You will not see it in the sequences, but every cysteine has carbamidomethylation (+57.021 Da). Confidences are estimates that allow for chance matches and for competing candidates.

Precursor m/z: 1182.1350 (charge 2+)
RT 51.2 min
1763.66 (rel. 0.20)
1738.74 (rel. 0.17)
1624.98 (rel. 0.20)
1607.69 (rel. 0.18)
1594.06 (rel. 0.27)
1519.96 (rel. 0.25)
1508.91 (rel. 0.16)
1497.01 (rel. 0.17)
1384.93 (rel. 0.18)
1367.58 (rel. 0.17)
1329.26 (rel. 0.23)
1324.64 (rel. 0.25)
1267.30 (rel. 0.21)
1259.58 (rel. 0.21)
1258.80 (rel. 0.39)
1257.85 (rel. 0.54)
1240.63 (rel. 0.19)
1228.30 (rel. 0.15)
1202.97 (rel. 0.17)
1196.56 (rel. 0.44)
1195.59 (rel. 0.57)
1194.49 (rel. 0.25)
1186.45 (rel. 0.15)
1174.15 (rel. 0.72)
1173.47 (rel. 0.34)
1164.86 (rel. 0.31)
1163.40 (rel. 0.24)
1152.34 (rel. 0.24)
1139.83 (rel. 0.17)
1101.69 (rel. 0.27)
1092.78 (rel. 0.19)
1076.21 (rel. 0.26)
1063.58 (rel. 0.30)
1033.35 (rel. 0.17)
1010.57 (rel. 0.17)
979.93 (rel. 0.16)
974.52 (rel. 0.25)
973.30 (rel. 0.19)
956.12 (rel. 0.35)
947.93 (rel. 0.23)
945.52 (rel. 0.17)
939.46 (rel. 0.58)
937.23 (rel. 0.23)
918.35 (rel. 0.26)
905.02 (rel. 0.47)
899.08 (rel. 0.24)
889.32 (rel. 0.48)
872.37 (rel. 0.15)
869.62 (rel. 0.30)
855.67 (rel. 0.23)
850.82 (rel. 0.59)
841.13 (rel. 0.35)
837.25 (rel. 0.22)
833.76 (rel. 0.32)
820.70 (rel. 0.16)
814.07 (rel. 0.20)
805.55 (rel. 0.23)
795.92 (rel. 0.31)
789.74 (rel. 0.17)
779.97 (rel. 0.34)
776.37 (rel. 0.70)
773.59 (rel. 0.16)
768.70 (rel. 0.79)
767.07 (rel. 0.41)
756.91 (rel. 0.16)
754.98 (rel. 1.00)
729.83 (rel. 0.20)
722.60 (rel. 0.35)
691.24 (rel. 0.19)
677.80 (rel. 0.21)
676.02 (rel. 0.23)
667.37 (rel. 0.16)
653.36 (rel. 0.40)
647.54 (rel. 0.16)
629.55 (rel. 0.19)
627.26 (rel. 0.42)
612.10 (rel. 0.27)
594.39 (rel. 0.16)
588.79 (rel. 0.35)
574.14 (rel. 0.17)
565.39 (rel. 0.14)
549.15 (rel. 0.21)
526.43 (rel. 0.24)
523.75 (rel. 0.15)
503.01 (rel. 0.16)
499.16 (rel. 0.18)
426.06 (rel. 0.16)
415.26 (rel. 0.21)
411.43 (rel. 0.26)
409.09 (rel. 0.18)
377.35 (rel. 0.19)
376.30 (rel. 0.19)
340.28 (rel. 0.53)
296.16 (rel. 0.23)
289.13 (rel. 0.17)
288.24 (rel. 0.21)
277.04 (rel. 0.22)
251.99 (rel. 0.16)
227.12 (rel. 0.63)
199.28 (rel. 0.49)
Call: IIIISSIN(+0.98)GQKGQAGQTNYSAAK
Confidence: high, 98%
Mods: deamidation on N8 | Matched intensity: 21% | Cleavages seen: 9 of 22 | Residues the ladder does not order: S5-N8, G9-K11, G12-Q13, G15-T17, N18-Y19, S20-K23
Peak identities: 199.28: a2, 227.12: b2, 340.28: b3, 376.30: y4, 653.36: y6, 754.98: y15++, 855.67: b8, 939.46: y9, 956.12: y19++, 1010.57: y10, 1173.47: parent-H2O++, 1195.59: y12, 1196.56: y12 isotope

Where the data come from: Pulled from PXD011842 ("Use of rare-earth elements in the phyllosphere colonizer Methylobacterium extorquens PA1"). Sample from Methylorubrum extorquens PA1. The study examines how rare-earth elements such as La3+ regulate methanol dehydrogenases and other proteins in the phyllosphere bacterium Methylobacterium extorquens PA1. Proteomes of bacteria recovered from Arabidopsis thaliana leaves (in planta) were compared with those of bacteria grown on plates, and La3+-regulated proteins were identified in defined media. Recorded for this sample: strain: PA1; material: bacterial cells. Protease: trypsin. Spectra from Orbitrap Fusion, fragmentation method HCD. MS2 resolution: low (0.5 m/z tolerance).